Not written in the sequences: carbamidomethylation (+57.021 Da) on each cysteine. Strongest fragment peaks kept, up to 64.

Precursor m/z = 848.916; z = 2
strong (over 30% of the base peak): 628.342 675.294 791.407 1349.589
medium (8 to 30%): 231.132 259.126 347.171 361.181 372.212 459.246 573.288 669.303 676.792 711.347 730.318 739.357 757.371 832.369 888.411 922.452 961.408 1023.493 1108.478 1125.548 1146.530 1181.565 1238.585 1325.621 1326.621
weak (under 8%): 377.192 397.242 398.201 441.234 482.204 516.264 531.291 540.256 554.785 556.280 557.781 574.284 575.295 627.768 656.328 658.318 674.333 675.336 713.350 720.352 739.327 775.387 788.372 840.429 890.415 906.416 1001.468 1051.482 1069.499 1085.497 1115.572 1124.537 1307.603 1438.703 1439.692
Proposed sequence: AIMRTM(+15.99)WFAGGFHR (confidence 70%) or AIM(+15.99)RTMWFAGGFHR (confidence 20%)
These differ only in where the modification sits.
From protein: Lysophosphatidylcholine acyltransferase 1 (LPCAT1, Q8NF37) | Taxon: Homo sapiens
Peak assignments under the best match: 791.407 (y7) | 1238.585 (b11) | 459.246 (y3) | 888.411 (b7-H2O) | 1181.565 (b10) | 573.288 (y5) | 441.234 (y3-H2O) | 906.416 (b7) | 720.352 (b6) | 516.264 (y4) | 1124.537 (b9) | 556.280 (b5-NH3)
Apparently also in the isolation window: FAQPGSFEYEYAMR/2 at m/z 848.38, with 347.171 (b3) | 540.256 (y4) | 669.303 (y5) | 832.369 (y6) | 961.408 (y7) | 1108.478 (y8) | 1349.589 (y11)

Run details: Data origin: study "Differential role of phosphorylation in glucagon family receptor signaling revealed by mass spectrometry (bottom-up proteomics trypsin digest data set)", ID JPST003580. Taxon: Homo sapiens. FreeStyle 293-F lysates; anti-FLAG (or streptavidin) enrichment on AssayMap Bravo; reduction, alkylation, trypsin/Lys-C digest; nanoElute C18 80 min gradient on timsTOF Pro, DDA-PASEF and DIA-PASEF; Mascot search and Skyline quantification. Recorded for this sample: strain: FreeStyle 293-F; material: cells; treatment: glucagon (1-29); dose: 1 µM; time: 10 min. Digestion of the proteins employed trypsin.